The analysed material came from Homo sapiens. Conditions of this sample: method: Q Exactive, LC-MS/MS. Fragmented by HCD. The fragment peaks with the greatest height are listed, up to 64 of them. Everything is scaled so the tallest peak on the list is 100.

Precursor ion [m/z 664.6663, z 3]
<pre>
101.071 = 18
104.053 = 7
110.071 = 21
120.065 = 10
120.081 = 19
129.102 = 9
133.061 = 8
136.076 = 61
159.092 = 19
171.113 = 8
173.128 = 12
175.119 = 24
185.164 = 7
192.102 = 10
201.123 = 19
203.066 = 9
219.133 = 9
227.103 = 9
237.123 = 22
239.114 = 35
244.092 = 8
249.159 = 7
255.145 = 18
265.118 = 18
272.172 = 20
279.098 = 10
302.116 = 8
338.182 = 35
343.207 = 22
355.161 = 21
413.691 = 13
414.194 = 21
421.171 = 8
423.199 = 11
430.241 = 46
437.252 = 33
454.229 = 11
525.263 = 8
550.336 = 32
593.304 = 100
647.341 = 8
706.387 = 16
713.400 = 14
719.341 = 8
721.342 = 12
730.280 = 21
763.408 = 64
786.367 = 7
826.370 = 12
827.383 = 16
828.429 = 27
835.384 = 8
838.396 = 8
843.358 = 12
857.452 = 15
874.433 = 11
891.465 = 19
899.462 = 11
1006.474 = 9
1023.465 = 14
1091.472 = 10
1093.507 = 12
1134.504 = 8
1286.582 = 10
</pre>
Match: THVVIYDASDQGLYSAPR
Conf.: confident
Precursor mass error: +1.1 ppm | Matched intensity: 58% | Bonds covered: 15 of 17 | Protein match: 3-mercaptopyruvate sulfurtransferase (MPST, P25325) | Position in protein: 95-112 | Order not shown by the fragments: T1-H2, S9-D10
Fragment assignments:
ion	m/z
y1	175.119
y2	272.172
y3	343.207
y4	430.241
y5	593.304
y6	706.387
y7	763.408
y8	891.465
b2	239.114
b3	338.182
b4	437.252
b5	550.336
b6	713.400
b7	828.429
b8	899.462
y2-NH3	255.145
y8-NH3	874.433
internal GL	171.113
internal SD	203.066
internal DQ	244.092
internal YD	279.098
Q immonium	101.071
H immonium	110.071
Y immonium	136.076